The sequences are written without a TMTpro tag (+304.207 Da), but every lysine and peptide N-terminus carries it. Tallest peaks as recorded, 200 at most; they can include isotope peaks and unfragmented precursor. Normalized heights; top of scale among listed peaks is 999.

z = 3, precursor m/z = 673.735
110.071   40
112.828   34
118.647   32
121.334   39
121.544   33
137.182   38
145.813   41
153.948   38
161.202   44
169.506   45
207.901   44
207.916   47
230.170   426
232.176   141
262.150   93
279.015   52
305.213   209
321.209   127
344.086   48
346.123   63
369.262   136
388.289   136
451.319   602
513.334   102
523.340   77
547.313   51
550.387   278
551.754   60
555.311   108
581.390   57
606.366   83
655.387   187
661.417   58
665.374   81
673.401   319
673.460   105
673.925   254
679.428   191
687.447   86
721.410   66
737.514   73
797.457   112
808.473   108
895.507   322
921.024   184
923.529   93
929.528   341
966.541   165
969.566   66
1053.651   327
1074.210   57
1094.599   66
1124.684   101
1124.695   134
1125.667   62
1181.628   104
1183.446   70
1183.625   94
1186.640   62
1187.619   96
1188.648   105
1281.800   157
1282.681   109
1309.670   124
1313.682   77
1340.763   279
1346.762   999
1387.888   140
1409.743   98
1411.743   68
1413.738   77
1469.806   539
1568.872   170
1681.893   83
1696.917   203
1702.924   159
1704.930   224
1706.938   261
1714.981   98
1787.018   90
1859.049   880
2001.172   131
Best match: KTSQASEEVK (confidence 99%)
Elemental formula: C69[13C]21H154N16[15N]6O28
Cleavages seen: 9 of 9
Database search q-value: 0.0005
Source protein: Titin (Ttn, A2ASS6)
Protein positions: 34816-34825
Termini: one end was not made by the enzyme
Order not fixed by the main ion series: none
What each peak is: {"305.213": "intact tag", "346.123": "SEE internal", "369.262": "b1^2", "451.319": "y1", "550.387": "y2", "606.366": "b6^2", "661.417": "y3-H2O", "679.428": "y3", "737.514": "b1", "808.473": "y4", "895.507": "y5", "966.541": "y6", "1053.651": "b4", "1094.599": "y7", "1124.695": "b5", "1181.628": "y8", "1282.681": "y9", "1340.763": "b7", "1469.806": "b8", "1568.872": "b9"}

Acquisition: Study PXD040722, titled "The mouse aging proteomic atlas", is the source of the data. Species of origin: Mus musculus. Conditions of this sample: strain: C57BL/6J; genotype: wild type; mixed in run: ages 6, 15, 24 and 30 months. Proteolysis was carried out with trypsin. Note that the instrument was Orbitrap Fusion Lumos.